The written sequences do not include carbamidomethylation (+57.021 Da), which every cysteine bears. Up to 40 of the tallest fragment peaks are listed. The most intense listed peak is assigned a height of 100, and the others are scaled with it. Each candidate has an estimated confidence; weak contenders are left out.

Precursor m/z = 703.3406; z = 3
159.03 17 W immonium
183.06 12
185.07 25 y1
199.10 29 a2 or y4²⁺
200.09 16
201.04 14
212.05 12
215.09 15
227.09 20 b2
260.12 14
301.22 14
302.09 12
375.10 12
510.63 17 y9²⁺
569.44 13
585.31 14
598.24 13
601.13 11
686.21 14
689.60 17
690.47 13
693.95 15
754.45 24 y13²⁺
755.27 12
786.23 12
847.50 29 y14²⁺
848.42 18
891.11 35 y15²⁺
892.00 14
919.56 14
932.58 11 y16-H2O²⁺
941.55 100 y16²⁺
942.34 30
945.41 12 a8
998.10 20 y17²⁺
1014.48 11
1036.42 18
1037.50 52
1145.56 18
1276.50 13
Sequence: ILTSWEENDR(+10)VQCAGGPR(+10)
Assignment confidence: very strong, 99%
Modifications: a heavy SILAC label on R10 and a heavy SILAC label on R18
Elemental formula: C75[13C]12H138N20[15N]8O30S
Calculated monoisotopic mass: 2107.0020 Da
Precursor error: -0.9 ppm
Protein match: Serine/threonine-protein phosphatase 6 regulatory subunit 1 (PPP6R1, Q9UPN7)
Observed mass: 2107.000 Da
Order not fixed by the main ion series: E6-D9, R10-P17

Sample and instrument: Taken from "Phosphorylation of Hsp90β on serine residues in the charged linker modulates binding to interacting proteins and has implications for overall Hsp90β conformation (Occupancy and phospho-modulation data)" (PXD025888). The sample analysed here came from Homo sapiens. Mass spectrometer used: Orbitrap Fusion. Low-resolution MS/MS; allow 0.5 m/z on fragment masses.